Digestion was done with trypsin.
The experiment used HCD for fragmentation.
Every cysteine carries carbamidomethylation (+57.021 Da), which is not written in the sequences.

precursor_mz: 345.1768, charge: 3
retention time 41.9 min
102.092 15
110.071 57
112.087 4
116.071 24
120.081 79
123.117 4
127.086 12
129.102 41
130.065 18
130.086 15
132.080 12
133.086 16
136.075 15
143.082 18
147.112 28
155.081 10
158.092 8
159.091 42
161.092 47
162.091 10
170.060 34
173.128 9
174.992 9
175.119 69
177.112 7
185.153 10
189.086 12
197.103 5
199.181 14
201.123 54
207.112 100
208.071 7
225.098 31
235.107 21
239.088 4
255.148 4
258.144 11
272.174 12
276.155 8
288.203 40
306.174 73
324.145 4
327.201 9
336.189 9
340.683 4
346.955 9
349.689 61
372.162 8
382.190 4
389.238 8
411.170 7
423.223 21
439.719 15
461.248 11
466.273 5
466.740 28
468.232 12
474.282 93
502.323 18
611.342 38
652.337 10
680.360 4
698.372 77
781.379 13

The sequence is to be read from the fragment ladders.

The precursor at m/z 345.1768, charge 3+, has a neutral mass of 1032.509 Da.

Series: y; read from: C-terminus; start: water plus a proton (19.018):
y1 175.119: +156.101 = R
y2 288.203: +113.084 = L/I
y3 474.282: +186.079 = W
y4 611.342: +137.060 = H
y5 698.372: +87.030 = S
From: last y ion; to: whole peptide (MH+); difference: 335.14 = a stretch that the mass alone does not identify

Together the steps give [335.14]SHWLR, with each open stretch written as its mass. I and L are not distinguished.

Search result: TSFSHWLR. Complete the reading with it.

- TSF: calculated 335.148, observed 335.14
Whole peptide: calculated 1032.514 Da, measured 1032.509.

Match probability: 90%
Interpreted peaks: 207.112 is int(SF-CO), 474.282 is y3, 120.081 is immonium F, 698.372 is y5, 306.174 is y4++, 175.119 is y1, 349.689 is y5++, 110.071 is immonium H, 161.092 is a2, 159.091 is immonium W, 288.203 is y2, 611.342 is y4, 225.098 is int(SH), 466.740 is y7++, 235.107 is int(SF), 423.223 is y6++, 189.086 is b2, 158.092 is y1-NH3, 197.103 is int(SH-CO), 324.145 is int(HW), 112.087 is immonium R-NH3, 680.360 is y5-H2O, 340.683 is y5-H2O++